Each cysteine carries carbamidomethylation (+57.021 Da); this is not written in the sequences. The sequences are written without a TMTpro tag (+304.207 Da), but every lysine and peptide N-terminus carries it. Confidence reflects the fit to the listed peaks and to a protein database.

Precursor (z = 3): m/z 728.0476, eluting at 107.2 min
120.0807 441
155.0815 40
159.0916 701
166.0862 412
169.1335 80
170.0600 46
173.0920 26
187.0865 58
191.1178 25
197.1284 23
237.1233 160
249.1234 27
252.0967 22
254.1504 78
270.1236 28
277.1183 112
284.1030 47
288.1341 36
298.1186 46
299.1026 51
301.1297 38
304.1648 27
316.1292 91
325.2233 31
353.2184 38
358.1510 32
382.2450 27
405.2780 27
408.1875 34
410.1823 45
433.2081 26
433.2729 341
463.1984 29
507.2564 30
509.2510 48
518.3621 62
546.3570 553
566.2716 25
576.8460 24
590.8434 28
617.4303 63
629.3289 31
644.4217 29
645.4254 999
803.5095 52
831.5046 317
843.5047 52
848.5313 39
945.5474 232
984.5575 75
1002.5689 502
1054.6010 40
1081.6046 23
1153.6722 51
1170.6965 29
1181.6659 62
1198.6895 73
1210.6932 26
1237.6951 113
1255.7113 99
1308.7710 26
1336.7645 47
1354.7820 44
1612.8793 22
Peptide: QIVWNGPVGVFEWEAF
Est. probability: 0.99
Mods: only the fixed ones | Chemical formula: C100[13C]7H149N21[15N]2O26 | Calculated monoisotopic mass: 2181.1220 Da | Backbone bonds with an ion: 11 of 15 | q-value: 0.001 | Protein: Phosphoglycerate kinase 1 (Pgk1, P16617) | Position in protein: 333-348 | Precursor neutral mass: 2181.121 Da
Annotated peaks:
m/z 120.0807: immonium F
m/z 155.0815: int(GP)
m/z 159.0916: immonium W
m/z 166.0862: y(1)
m/z 169.1335: int(PV-CO)
m/z 197.1284: int(PV)
m/z 237.1233: y(2)
m/z 249.1234: int(FE-CO)
m/z 254.1504: int(GPV)
m/z 277.1183: int(FE)
m/z 288.1341: int(EW-CO)
m/z 298.1186: int(EW-H2O)
m/z 301.1297: int(WN)
m/z 304.1648: int(GVF)
m/z 316.1292: int(EW)
m/z 353.2184: int(PVGV)
m/z 358.1510: int(WNG)
m/z 405.2780: a(1)
m/z 433.2081: int(GVFE)
m/z 433.2729: b(1)
m/z 463.1984: int(FEW)
m/z 518.3621: a(2)
m/z 546.3570: b(2)
m/z 617.4303: a(3)
m/z 629.3289: int(PVGVFE)
m/z 645.4254: b(3)
m/z 803.5095: a(4)
m/z 831.5046: b(4)
m/z 945.5474: b(5)
m/z 984.5575: b(6)-H2O
m/z 1002.5689: b(6)
m/z 1081.6046: b(7)-H2O
m/z 1170.6965: a(8)
m/z 1181.6659: b(8)-NH3
m/z 1198.6895: b(8)
m/z 1237.6951: b(9)-H2O
m/z 1255.7113: b(9)
m/z 1336.7645: b(10)-H2O
m/z 1354.7820: b(10)
m/z 1612.8793: b(12)-H2O

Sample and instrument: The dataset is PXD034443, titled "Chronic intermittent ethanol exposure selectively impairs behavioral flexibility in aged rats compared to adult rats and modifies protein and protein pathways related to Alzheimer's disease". The sample analysed here came from Rattus norvegicus. Sample conditions: material: hippocampus; time: aged (70 weeks old at start); tmt mix: ethanol gavage and water gavage rats; fraction: 8. The protein sample was treated with trypsin for digestion. The spectra were recorded on Q Exactive HF.